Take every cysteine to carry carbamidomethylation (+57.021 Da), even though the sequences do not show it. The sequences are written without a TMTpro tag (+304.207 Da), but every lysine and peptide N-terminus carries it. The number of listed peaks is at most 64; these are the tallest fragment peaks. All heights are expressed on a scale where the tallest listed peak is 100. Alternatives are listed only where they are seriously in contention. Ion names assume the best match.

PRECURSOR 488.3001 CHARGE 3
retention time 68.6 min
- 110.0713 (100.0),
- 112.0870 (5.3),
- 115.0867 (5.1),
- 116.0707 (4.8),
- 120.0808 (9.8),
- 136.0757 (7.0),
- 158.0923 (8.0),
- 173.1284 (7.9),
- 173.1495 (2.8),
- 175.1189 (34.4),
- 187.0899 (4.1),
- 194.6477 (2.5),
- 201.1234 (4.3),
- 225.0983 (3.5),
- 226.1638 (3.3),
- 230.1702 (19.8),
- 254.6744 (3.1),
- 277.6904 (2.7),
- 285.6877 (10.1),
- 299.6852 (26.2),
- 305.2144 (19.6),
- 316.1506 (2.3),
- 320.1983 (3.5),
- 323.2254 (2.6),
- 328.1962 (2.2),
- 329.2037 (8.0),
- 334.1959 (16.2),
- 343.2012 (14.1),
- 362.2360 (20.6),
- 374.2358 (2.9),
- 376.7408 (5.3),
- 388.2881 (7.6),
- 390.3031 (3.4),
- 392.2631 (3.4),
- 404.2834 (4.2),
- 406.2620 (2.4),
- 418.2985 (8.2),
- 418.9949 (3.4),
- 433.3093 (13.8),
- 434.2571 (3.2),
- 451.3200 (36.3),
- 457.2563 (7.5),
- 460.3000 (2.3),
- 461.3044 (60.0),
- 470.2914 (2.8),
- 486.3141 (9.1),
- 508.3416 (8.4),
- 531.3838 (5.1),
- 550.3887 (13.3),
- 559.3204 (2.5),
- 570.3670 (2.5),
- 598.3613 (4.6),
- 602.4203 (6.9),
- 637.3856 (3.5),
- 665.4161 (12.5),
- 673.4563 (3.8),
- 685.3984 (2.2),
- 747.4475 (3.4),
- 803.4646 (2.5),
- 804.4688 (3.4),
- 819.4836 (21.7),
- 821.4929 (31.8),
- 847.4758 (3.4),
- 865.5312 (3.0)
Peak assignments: 451.3200 [y1], 226.1638 [y1^2+], 550.3887 [y2], 665.4161 [y3], 865.5312 [y5], 362.2360 [b1], 461.3044 [b2], 598.3613 [b3], 299.6852 [b3^2+], 685.3984 [b4], 343.2012 [b4^2+], 457.2563 [b6^2+], 334.1959 [b4-H2O^2+], 433.3093 [a2], 570.3670 [a3], 173.1284 [internal SI-CO], 201.1234 [internal SI], 225.0983 [internal HS], 316.1506 [internal SID], 110.0713 [immonium H], 305.2144 [cleaved tag]
Suggested sequence: GVHSIDVK, 99%
PTMs: only the fixed ones; Mass error: -1.1 ppm; Bonds covered: 7 of 7; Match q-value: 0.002; From protein: Filamin-C (FLNC, Q14315); Cleavage: one end was not made by the enzyme

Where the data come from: This one is from Homo sapiens. Digest: trypsin. Instrument: Orbitrap Exploris 480; fragmentation: HCD.